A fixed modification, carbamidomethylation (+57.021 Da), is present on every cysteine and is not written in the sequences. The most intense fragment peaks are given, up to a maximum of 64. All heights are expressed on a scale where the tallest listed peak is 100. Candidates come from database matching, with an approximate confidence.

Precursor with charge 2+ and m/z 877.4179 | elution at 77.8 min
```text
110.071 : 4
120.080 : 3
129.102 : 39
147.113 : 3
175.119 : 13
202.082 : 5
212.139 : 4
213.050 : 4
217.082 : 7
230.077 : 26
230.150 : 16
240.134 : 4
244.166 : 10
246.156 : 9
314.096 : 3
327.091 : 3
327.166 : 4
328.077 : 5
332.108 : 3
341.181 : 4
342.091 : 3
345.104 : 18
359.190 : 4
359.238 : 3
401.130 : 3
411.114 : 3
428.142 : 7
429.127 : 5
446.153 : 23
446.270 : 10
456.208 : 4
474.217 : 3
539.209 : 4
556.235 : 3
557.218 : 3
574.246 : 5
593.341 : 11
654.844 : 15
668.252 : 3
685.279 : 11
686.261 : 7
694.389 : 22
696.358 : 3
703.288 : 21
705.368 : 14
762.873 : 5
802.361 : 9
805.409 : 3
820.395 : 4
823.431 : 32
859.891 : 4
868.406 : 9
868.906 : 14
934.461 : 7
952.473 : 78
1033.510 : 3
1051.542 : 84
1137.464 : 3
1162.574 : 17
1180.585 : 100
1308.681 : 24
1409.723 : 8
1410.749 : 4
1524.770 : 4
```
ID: NDDTKEVEETFSIAR (prob. 99%)
Calculated monoisotopic mass: 1752.8166 Da
Share of listed intensity explained: 86%
Bond coverage: 14 of 14
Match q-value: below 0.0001
Stretches of unproven order: none
Ion assignments: imm. F (120.080); y_1 (175.119); a_2 (202.082); int. TK-H2O (212.139); b_2-NH3 (213.050); int. DT (217.082); b_2 (230.077); int. TK (230.150); y_2 (246.156); int. DDT-H2O (314.096); b_3-H2O (327.091); b_3-NH3 (328.077); int. DDT (332.108); int. TKE-H2O (341.181); b_3 (345.104); int. TKE (359.190); y_3 (359.238); b_4-H2O (428.142); b_4-NH3 (429.127); b_4 (446.153); y_4 (446.270); int. DTKE (474.217); b_5-H2O (556.235); b_5-NH3 (557.218); b_5 (574.246); y_5 (593.341); y_11²⁺ (654.844); b_6-H2O (685.279); b_6-NH3 (686.261); y_6 (694.389); y_12-H2O²⁺ (696.358); b_6 (703.288); y_12²⁺ (705.368); b_7 (802.361); y_14²⁺ (820.395); y_7 (823.431); prec-H2O²⁺ (868.406); prec-NH3²⁺ (868.906); y_8-H2O (934.461); y_8 (952.473); y_9 (1051.542); y_10-H2O (1162.574); y_10 (1180.585); y_11 (1308.681); y_12 (1409.723)

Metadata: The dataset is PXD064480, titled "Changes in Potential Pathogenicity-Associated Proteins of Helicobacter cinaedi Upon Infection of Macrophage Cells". This one is from Helicobacter cinaedi CCUG 18818 = ATCC BAA-847. Sample details: strain: ATCC BAA-847. Digestion enzyme: trypsin. The mass spectrometer used for acquisition was Q Exactive HF.